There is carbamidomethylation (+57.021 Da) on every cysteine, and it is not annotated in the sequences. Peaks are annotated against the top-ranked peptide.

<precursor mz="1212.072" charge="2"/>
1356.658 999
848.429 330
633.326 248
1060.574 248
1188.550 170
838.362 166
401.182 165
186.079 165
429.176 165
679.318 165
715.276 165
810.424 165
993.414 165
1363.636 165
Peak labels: {"848.43": "y7", "1188.55": "y11", "1356.66": "y13 +PA"}
Putative peptide: GQEGMTFSTQPAGAPDTDWLADK
P(correct): 60%
Measured neutral mass: 2422.129 Da

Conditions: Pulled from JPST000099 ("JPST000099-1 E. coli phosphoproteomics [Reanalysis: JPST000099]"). The specimen is from Escherichia coli. Sample conditions: extract: phosphopeptide enrichment. Digestion of the proteins employed trypsin. Source instrument: TripleTOF 5600.